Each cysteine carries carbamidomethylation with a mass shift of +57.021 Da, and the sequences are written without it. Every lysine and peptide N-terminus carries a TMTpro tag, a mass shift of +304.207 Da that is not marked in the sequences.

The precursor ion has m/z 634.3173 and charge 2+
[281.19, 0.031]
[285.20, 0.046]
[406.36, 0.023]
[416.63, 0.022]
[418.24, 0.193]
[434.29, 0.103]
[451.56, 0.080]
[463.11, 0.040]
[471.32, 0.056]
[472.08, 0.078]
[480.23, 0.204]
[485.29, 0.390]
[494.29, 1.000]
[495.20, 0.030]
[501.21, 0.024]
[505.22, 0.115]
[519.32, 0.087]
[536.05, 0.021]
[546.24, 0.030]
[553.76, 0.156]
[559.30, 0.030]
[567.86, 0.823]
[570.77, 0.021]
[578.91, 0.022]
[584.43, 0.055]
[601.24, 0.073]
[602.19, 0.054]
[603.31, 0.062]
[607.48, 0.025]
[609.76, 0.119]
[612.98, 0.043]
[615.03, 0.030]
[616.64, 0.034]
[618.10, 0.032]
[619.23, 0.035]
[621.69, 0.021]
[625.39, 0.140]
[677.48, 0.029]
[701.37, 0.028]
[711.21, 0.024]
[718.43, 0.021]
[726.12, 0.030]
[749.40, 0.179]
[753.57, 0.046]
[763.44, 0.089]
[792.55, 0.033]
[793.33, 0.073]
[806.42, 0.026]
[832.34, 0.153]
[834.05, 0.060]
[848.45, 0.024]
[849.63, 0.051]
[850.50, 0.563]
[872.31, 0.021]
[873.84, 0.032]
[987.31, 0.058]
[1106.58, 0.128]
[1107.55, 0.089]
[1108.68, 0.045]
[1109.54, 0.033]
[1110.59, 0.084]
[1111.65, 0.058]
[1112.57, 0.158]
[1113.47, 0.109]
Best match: EAPFTHFD
Probability: 99%
Molecular formula: C53[13C]7H83N11[15N]2O17
Monoisotopic mass: 1266.6205 Da
Error: -0.4 ppm
Intensity explained: 62%
Backbone bonds with an ion: 6 of 7
Source protein: Carbonic anhydrase 3 (Ca3, P16015)
Location: 172-179
Species: Mus musculus
Precursor neutral mass: 1266.620 Da
Specificity: one end was not made by the enzyme
Order not shown by the fragments: P3-F4
What each peak is: 281.19 -> y2 | 418.24 -> y3 | 519.32 -> y4 | 763.44 -> y6 | 434.29 -> b1 | 505.22 -> b2 | 749.40 -> b4 | 850.50 -> b5 | 494.29 -> b6^2 | 567.86 -> b7^2 | 501.21 -> y4-18 | 584.43 -> b3-18 | 832.34 -> b5-18 | 485.29 -> b6-18^2 | 406.36 -> a1 | 1106.58 -> a7 | 625.39 -> parent-18^2

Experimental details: Species sampled: Mus musculus. Recorded for this sample: material: liver; mixed channels: liver from 8 mouse strains (129S1/SvImJ, A/J, C57BL/6J, CAST/EiJ, NOD/ShiLtJ, NZO/HlLtJ, PWK/PhJ, WSB/EiJ). Enzymatic digestion was performed using trypsin. The instrument was Orbitrap Eclipse, and the fragmentation method was CID. Fragment tolerance: 0.5 m/z.